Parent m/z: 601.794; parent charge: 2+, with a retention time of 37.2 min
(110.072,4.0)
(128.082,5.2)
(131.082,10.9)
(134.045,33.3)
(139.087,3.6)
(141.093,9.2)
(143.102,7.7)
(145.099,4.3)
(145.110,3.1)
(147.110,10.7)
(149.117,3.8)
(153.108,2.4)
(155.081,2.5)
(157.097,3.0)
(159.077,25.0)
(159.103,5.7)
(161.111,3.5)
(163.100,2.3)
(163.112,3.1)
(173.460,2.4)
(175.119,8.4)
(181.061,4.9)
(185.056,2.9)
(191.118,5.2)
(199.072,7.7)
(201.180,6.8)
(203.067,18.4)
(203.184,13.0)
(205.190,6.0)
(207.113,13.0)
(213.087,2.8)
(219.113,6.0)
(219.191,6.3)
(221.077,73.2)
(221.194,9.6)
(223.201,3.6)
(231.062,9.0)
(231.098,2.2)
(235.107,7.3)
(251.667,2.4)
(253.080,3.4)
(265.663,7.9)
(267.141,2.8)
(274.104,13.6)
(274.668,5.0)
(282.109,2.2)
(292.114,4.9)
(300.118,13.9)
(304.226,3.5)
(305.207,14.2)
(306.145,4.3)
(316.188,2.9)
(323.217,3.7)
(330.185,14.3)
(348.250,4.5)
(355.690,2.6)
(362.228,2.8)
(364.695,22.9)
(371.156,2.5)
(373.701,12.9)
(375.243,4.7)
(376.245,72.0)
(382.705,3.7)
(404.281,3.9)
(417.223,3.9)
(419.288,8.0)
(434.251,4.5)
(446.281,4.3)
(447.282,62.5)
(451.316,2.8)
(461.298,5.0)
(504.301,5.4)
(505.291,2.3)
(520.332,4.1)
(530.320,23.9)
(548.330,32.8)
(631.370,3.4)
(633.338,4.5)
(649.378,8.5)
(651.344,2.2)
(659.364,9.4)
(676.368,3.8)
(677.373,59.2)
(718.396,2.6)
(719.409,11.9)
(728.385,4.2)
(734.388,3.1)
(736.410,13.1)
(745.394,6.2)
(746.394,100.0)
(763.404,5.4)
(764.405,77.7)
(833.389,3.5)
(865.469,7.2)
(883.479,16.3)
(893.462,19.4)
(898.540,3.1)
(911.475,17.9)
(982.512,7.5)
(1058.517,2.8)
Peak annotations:
m/z 131.08: AS-CO internal
m/z 134.05: y1
m/z 159.08: AS internal
m/z 191.12: FA-CO internal
m/z 203.07: y2-H2O
m/z 207.11: SF-CO internal
m/z 213.09: TE-H2O internal
m/z 219.11: FA internal
m/z 221.08: y2
m/z 231.10: TE internal
m/z 235.11: SF internal
m/z 274.10: y3-H2O
m/z 292.11: y3
m/z 306.15: SFA internal
m/z 348.25: a1
m/z 376.25: b1
m/z 419.29: a2
m/z 447.28: b2
m/z 520.33: a3
m/z 530.32: b3-H2O
m/z 548.33: b3
m/z 649.38: a4
m/z 659.36: b4-H2O
m/z 677.37: b4
m/z 736.41: a5
m/z 746.39: b5-H2O
m/z 764.41: b5
m/z 883.48: a6
m/z 893.46: b6-H2O
m/z 911.48: b6
m/z 982.51: b7
Hits:
* [iTRAQ8plex]-AATESFASD, probability 0.99
Mods: an iTRAQ 8-plex tag on the N-terminus
Elemental formula: C44[13C]7H79N12[15N]O20
Matched intensity: 67%
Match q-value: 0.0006
From protein: Pyruvate kinase (PKM, A0A0B8S031)
Position in protein: 93-101
Specificity: one end was not made by the enzyme

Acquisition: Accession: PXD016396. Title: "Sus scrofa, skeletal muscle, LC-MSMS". The sample originates from Sus scrofa domesticus. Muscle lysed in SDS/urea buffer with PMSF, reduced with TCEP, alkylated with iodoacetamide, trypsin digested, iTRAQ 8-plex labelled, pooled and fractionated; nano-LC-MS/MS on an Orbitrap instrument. Proteins were subjected to digestion with trypsin. Spectra were recorded on Orbitrap Fusion using HCD fragmentation.